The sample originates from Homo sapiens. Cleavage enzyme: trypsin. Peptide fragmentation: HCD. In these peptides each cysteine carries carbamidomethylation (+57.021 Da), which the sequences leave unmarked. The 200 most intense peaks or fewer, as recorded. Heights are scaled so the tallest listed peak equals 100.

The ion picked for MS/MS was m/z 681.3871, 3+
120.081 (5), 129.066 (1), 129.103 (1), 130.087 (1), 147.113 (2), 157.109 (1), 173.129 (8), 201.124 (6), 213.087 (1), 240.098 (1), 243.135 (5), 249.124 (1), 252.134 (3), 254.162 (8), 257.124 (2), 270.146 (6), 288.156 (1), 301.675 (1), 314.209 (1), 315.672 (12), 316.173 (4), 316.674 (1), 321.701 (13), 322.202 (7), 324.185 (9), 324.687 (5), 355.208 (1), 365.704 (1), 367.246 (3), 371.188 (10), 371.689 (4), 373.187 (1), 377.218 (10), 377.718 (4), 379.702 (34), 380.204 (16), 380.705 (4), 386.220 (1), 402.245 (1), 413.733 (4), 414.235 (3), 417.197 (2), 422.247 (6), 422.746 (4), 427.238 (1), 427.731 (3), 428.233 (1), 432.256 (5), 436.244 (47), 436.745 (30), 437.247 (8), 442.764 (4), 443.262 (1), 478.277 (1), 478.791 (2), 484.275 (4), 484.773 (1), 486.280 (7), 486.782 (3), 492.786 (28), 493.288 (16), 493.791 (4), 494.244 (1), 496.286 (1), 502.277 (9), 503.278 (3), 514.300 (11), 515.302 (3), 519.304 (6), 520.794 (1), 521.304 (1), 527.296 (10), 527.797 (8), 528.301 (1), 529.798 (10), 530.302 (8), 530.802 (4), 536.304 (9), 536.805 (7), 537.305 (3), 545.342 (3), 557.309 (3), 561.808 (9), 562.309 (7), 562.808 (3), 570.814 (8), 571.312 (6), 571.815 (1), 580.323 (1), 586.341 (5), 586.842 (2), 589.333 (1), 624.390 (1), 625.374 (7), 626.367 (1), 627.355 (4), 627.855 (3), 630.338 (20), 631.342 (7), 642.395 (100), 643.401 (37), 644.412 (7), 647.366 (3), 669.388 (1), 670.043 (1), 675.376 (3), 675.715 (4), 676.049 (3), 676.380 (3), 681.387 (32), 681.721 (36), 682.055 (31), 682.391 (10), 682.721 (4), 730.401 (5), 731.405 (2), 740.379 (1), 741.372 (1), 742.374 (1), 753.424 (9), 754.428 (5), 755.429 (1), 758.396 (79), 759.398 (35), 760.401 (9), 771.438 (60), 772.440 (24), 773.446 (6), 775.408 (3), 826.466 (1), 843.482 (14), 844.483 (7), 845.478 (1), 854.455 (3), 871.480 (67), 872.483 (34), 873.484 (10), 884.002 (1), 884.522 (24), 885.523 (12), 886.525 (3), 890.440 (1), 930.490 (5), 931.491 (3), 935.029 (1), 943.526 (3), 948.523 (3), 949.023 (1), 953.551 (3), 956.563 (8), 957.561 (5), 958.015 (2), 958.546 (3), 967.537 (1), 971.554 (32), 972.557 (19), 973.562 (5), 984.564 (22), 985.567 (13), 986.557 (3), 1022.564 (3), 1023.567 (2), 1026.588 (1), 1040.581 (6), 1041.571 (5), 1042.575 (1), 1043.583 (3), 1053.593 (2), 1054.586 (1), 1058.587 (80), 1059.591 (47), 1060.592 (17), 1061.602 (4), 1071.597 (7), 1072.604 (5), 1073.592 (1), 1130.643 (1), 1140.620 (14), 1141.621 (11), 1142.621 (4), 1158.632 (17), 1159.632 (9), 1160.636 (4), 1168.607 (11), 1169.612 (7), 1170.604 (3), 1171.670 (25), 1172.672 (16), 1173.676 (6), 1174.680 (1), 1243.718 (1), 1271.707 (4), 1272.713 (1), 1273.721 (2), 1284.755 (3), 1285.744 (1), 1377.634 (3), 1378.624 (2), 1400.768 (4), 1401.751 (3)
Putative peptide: RPTFQQLLSSIEPLREK
P(correct): 99%
Other contenders: none close
Mass error: +3.6 ppm; Backbone bonds with an ion: 16 of 16; Protein's organism: Homo sapiens; Precursor neutral mass: 2041.139 Da; Order taken from the database: none
Assignments: {"120.08": "F immonium", "129.10": "y1-18", "130.09": "y1-17", "147.11": "y1", "173.13": "internal LS-28", "201.12": "internal LS", "243.14": "internal IE", "249.12": "internal TF", "254.16": "b2", "257.12": "internal QQ", "270.15": "internal LSS-18", "288.16": "internal LSS", "314.21": "internal LLS", "315.67": "b5^2", "316.17": "b5^2 M+1", "316.67": "b5^2 M+2", "321.70": "y5^2", "322.20": "y5^2 M+1", "355.21": "b3", "367.25": "internal PLR", "371.19": "b6-17^2", "371.69": "b6-17^2 M+1", "377.22": "y6-18^2", "377.72": "y6-18^2 M+1", "379.70": "b6^2", "380.20": "b6^2 M+1", "380.71": "b6^2 M+2", "386.22": "y6^2", "417.20": "internal SSIE", "427.24": "b7-18^2", "427.73": "b7-17^2", "428.23": "b7-17^2 M+1", "432.26": "y3", "436.24": "b7^2", "436.75": "b7^2 M+1", "437.25": "b7^2 M+2", "442.76": "y7^2", "443.26": "y7^2 M+1", "486.28": "y8^2", "486.78": "y8^2 M+1", "492.79": "b8^2", "493.29": "b8^2 M+1", "493.79": "b8^2 M+2", "496.29": "internal EPLR", "502.28": "b4", "503.28": "b4 M+1", "520.79": "y9-18^2", "527.30": "b9-18^2", "527.80": "b9-18^2 M+1", "528.30": "b9-18^2 M+2", "529.80": "y9^2", "530.30": "y9^2 M+1", "530.80": "y9^2 M+2", "536.30": "b9^2", "536.81": "b9^2 M+1", "537.31": "b9^2 M+2", "545.34": "y4", "570.81": "b10-18^2", "571.31": "b10-18^2 M+1", "571.82": "b10-18^2 M+2", "586.34": "y10^2", "586.84": "y10^2 M+1", "624.39": "y5-18", "625.37": "y5-17", "627.36": "b11-18^2", "627.86": "b11-18^2 M+1", "630.34": "b5", "631.34": "b5 M+1", "642.40": "y5", "643.40": "y5 M+1", "675.38": "parent-18^3", "675.72": "parent-17^3", "676.05": "parent-17^3 M+1", "676.38": "parent-17^3 M+2", "681.39": "parent^3", "681.72": "parent^3 M+1", "682.06": "parent^3 M+2", "682.39": "parent^3 M+3", "730.40": "a6", "731.41": "a6 M+1", "740.38": "b6-18", "741.37": "b6-17", "742.37": "b6-17 M+1", "753.42": "y6-18", "754.43": "y6-18 M+1", "755.43": "y6-18 M+2", "758.40": "b6", "759.40": "b6 M+1", "760.40": "b6 M+2", "771.44": "y6", "772.44": "y6 M+1", "773.45": "y6 M+2", "843.48": "a7", "844.48": "a7 M+1", "854.46": "b7-17", "871.48": "b7", "872.48": "b7 M+1", "873.48": "b7 M+2", "884.00": "b15^2", "884.52": "y7", "885.52": "y7 M+1", "886.53": "y7 M+2", "943.53": "y16^2", "948.52": "b16^2", "949.02": "b16^2 M+1", "953.55": "y8-18", "956.56": "a8", "957.56": "a8 M+1", "967.54": "b8-17", "971.55": "y8", "972.56": "y8 M+1", "973.56": "y8 M+2", "984.56": "b8", "985.57": "b8 M+1", "1040.58": "y9-18", "1053.59": "b9-18", "1058.59": "y9", "1059.59": "y9 M+1", "1060.59": "y9 M+2", "1061.60": "y9 M+3", "1071.60": "b9", "1072.60": "b9 M+1", "1140.62": "b10-18", "1141.62": "b10-18 M+1", "1142.62": "b10-18 M+2", "1158.63": "b10", "1159.63": "b10 M+1", "1160.64": "b10 M+2", "1171.67": "y10", "1172.67": "y10 M+1", "1173.68": "y10 M+2", "1174.68": "y10 M+3", "1243.72": "a11", "1271.71": "b11", "1272.71": "b11 M+1", "1273.72": "b11 M+2", "1284.76": "y11", "1400.77": "b12"}